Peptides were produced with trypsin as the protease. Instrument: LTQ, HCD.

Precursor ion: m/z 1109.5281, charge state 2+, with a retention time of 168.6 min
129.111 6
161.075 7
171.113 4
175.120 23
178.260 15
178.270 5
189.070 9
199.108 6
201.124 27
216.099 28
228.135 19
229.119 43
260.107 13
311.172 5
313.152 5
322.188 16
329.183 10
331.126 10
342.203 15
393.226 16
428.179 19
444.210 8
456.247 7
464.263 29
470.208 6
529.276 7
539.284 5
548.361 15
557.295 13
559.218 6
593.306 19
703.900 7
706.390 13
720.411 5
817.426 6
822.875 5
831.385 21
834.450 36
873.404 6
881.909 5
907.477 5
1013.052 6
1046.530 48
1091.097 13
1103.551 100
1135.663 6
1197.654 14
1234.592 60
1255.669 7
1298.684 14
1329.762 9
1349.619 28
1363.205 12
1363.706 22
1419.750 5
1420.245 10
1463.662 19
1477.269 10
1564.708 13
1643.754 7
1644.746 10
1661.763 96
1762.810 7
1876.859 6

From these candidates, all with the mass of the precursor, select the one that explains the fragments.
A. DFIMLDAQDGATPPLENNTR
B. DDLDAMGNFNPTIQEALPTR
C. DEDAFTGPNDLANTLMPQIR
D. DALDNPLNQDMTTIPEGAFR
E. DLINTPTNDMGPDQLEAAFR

Candidate E.

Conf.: 99%
Fragment annotation: y1 175.12, y2 322.19, y3 393.23, y4 464.26, y5 593.31, y6 706.39, y7 834.45, y9 1046.53, y10 1103.55, y11 1234.59, y12 1349.62, y13 1463.66, y14 1564.71, y15 1661.76, y15++ 831.39, y16 1762.81, y16++ 881.91, y17 1876.86, b2 229.12, b3 342.20, b4 456.25, b5 557.30, y7-NH3 817.43, y15-H2O 1643.75, y15-NH3 1644.75, y15-NH3++ 822.88, y16-NH3++ 873.40, b5-H2O 539.28, a2 201.12, int MG-CO 161.08, int TP-CO 171.11, int MG 189.07, int TP 199.11, int NT 216.10, int IN 228.14, int INT-H2O 311.17, int NTP 313.15, int INT 329.18, int TND 331.13, int PTND 428.18, int PTNDM 559.22